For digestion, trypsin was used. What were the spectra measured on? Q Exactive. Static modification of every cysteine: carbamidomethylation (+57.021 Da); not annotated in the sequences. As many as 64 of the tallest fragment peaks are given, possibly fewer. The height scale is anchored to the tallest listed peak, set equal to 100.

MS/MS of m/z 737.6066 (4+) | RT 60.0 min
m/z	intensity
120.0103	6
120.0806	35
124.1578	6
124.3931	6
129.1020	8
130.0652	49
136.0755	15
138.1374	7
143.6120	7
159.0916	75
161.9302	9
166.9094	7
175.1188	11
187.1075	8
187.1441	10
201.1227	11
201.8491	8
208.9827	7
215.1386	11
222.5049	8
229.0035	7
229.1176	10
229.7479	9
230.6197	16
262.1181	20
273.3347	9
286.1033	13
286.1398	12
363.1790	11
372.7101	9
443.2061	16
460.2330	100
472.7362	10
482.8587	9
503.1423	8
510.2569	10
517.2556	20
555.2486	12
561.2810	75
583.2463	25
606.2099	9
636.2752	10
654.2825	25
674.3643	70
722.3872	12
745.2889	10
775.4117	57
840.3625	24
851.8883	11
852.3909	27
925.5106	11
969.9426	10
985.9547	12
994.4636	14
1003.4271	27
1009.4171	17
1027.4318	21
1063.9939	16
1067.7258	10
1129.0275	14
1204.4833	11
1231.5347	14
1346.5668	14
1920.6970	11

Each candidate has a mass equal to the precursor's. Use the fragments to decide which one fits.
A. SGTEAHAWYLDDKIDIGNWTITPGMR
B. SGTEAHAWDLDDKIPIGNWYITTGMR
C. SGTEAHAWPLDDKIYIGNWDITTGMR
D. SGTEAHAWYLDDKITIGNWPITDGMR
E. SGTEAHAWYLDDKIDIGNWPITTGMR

The peptide is SGTEAHAWYLDDKIDIGNWTITPGMR (A). Count the b and y ions that match: 14 for A, 5 for B, 5 for C, 8 for D and 10 for E.

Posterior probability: 99%
Peaks accounted for:
mz,ion
175.1188,y1
363.1790,y3
460.2330,y4
230.6197,y4^2+
561.2810,y5
674.3643,y6
775.4117,y7
583.2463,b6
654.2825,b7
840.3625,b8
1003.4271,b9
1231.5347,b11
1346.5668,b12
851.8883,b15^2+
443.2061,y4-NH3
472.7362,y8-NH3^2+
636.2752,b7-H2O
555.2486,a6
187.1441,internal TI-CO
201.1227,internal LD-CO
215.1386,internal TI
229.1176,internal LD
286.1398,internal DIG
136.0755,imm(Y)
159.0916,imm(W)